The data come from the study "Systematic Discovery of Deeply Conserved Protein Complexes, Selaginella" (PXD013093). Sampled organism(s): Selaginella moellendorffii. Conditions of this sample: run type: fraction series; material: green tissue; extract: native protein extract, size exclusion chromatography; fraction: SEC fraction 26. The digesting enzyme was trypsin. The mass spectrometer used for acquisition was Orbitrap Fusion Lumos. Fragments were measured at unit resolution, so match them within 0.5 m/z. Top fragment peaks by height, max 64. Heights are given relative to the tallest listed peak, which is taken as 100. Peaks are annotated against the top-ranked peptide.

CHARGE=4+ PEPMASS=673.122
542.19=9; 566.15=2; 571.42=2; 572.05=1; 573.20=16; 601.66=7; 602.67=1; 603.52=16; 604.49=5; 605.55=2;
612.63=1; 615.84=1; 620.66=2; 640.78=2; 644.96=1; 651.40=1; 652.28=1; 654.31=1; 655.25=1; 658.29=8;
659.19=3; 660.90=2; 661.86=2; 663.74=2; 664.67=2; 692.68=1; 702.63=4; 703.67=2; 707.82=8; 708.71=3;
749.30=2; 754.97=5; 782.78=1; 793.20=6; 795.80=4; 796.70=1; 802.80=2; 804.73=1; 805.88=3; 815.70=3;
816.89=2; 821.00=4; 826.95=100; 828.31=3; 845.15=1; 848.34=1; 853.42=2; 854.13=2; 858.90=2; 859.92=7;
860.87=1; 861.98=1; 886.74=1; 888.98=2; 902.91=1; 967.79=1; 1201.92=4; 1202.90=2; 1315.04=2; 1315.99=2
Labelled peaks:
y10^2+	542.19
y6	603.52
y6 M+1	604.49
Putative peptide: IVTDGTENHLILWDLRPLALTGNK, probability 0.99
Modifications: none; Formula: C121H197N33O36; Share of listed intensity explained: 11%; Cleavages seen: 2 of 23; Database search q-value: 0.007; Neutral mass: 2688.459 Da